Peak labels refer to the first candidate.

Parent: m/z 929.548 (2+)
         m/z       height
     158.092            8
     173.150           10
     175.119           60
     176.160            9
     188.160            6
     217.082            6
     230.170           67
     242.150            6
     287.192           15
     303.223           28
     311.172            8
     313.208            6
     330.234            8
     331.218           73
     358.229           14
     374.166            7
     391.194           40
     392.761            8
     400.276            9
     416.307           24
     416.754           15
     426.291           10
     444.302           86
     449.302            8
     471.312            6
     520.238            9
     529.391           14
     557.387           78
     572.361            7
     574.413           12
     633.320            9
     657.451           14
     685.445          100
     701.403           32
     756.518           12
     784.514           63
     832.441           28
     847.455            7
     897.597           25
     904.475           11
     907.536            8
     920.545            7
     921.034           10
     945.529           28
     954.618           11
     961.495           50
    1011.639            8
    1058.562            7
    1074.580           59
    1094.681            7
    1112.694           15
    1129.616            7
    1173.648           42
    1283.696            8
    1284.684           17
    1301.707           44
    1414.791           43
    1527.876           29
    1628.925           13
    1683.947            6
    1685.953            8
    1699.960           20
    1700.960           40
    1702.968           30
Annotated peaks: {"175.119": "y1", "391.194": "y3", "520.238": "y4", "633.320": "y5", "847.455": "y7", "904.475": "y8", "961.495": "y9", "1074.580": "y10", "1173.648": "y11", "1301.707": "y12", "1414.791": "y13", "1527.876": "y14", "331.218": "b1", "444.302": "b2", "557.387": "b3", "685.445": "b4", "784.514": "b5", "897.597": "b6", "954.618": "b7", "1011.639": "b8", "1112.694": "b9", "158.092": "y1-NH3", "374.166": "y3-NH3", "1283.696": "y12-H2O", "1284.684": "y12-NH3", "426.291": "b2-H2O", "1094.681": "b9-H2O", "303.223": "a1", "416.307": "a2", "529.391": "a3", "657.451": "a4", "756.518": "a5", "920.545": "parent-H2O 2+", "921.034": "parent-NH3 2+", "217.082": "int ES", "242.150": "int LQ", "230.170": "cleaved tag"}
Ranked matches:
* [+229.1629]-TLLQVLGGTILESER, 99%
Modifications: a TMT 6/10/11-plex tag on the N-terminus; Chemical formula: C79[13C]4H145N20[15N]O26; Theoretical neutral mass: 1857.0774 Da; Bonds covered: 13 of 14; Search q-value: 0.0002; From protein: Nucleolar protein 9 (NOP9, Q86U38); Species: Homo sapiens; Neutral mass: 1857.081 Da; Stretches of unproven order: S13-E14

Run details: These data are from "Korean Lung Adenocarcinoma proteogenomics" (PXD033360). Species: Homo sapiens. Conditions of this sample: material: lung tissue; clinical group: never-smoker lung adenocarcinoma without EGFR or ALK alteration; extract: tryptic peptides, high-pH reversed-phase fraction, global proteome; fraction: 3. Proteins were cut into peptides with trypsin. Instrument and fragmentation method: Q Exactive, HCD.